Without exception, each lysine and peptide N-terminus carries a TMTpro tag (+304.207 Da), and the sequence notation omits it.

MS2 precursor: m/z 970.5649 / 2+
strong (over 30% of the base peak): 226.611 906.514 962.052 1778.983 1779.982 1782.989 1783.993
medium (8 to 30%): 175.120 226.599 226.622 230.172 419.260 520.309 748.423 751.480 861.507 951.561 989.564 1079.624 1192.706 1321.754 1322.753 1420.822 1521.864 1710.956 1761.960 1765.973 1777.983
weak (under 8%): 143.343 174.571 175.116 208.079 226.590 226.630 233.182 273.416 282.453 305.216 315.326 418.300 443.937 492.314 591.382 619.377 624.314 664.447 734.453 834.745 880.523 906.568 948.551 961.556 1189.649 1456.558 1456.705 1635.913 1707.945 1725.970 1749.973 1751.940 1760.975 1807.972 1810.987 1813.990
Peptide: NTVELQAESGKR [99%]
Mods: only the fixed ones
Backbone bonds with an ion: 10 of 11
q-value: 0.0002
Protein match: Protein phosphatase 1G (Ppm1g, Q61074)
Protein positions: 506-517
Species: Mus musculus
Order not shown by the fragments: G10-K11
Peak assignments: 962.05 precursor-NH3++ | 751.48 y4+ | 1192.71 y8+ | 520.31 b2+ | 1521.86 y11+ | 748.42 b4+ | 419.26 b1+ | 175.12 y1+ | 1420.82 y10+ | 1079.62 y7+ | 861.51 b5+ | 1322.75 y9+ M+1 | 951.56 y6+ | 1321.75 y9+ | 989.56 b6+ | 619.38 b3+ | 961.56 precursor-H2O++ | 305.22 cleaved tag | 591.38 a3+ | 1189.65 b8+ | 880.52 y5+ | 664.45 y3+ | 734.45 y4-NH3+ | 492.31 a2+

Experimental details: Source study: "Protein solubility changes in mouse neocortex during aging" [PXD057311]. Source organism: Mus musculus. Conditions of this sample: run type: fraction series; material: neocortex; fraction: basic pH fraction 64. The peptides come from proteins digested with trypsin. Run on Orbitrap Exploris 480, fragmented with HCD.